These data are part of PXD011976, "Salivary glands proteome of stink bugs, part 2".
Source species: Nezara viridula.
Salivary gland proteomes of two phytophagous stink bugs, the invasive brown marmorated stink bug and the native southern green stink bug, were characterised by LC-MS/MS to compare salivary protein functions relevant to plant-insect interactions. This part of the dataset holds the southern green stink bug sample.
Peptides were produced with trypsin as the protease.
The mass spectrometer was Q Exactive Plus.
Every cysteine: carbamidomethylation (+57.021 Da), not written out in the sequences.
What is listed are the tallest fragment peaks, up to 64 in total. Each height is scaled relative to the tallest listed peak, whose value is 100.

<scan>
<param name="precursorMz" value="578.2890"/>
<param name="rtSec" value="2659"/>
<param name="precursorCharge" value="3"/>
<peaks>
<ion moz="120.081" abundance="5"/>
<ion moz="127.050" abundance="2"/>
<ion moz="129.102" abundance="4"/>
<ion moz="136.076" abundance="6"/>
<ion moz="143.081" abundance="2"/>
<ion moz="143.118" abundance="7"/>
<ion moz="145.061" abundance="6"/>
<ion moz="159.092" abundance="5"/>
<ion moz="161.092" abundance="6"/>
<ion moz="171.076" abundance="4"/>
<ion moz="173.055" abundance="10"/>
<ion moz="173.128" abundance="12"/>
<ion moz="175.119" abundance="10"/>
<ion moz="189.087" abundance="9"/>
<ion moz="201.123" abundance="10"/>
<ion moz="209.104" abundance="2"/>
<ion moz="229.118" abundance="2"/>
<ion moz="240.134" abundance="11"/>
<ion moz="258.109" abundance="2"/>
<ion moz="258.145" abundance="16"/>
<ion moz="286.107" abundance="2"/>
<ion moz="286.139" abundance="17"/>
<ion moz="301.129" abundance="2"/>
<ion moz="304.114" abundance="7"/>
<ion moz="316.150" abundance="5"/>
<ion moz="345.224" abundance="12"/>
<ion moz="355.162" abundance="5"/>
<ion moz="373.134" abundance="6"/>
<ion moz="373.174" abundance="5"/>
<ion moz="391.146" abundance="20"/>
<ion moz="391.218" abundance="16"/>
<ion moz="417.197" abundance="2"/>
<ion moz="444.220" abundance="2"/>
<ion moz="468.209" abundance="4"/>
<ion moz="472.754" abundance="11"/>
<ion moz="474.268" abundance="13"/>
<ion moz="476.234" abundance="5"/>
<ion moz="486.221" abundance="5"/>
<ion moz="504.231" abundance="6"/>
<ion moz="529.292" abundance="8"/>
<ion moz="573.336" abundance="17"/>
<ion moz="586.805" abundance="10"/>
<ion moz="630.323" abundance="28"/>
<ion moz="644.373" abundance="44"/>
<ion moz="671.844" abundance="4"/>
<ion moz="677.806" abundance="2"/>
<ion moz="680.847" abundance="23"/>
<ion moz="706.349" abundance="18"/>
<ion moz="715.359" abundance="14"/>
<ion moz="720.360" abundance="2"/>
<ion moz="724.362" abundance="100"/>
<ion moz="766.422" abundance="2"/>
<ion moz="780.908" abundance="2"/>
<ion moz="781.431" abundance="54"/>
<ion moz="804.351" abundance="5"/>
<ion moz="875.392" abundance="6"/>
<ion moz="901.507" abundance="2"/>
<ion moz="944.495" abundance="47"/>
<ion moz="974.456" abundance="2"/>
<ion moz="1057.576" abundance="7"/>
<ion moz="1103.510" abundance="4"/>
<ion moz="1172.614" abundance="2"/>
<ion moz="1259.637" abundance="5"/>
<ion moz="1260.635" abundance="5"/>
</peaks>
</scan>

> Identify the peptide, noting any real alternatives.
* DGISTSDIYHAVEGLR [99%]

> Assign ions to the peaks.
y1 = 175.119, y3 = 345.224, y4 = 474.268, y5 = 573.336, y6 = 644.373, y7 = 781.431, y7++ = 391.218, y8 = 944.495, y8++ = 472.754, y9 = 1057.576, y9++ = 529.292, y10 = 1172.614, y10++ = 586.805, y11 = 1259.637, y11++ = 630.323, y12++ = 680.847, y13++ = 724.362, y14++ = 780.908, b2 = 173.055, b3 = 286.139, b4 = 373.174, y12-H2O++ = 671.844, y13-H2O++ = 715.359, b4-H2O = 355.162, a2 = 145.061, a3 = 258.145, internal-ST-CO = 161.092, internal-ST-H2O = 171.076, internal-IS-CO = 173.128, internal-ST = 189.087, internal-IS = 201.123, internal-HA = 209.104, internal-DI = 229.118, internal-YH = 301.129, internal-TSD = 304.114, internal-SDI = 316.150, internal-STSD = 391.146, internal-TSDI = 417.197, Y immonium = 136.076, y11 isotope = 1260.635

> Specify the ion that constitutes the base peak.
The identity of the m/z 724.362 peak is y13++: the last 13 residues (STSDIYHAVEGLR), charge 2+.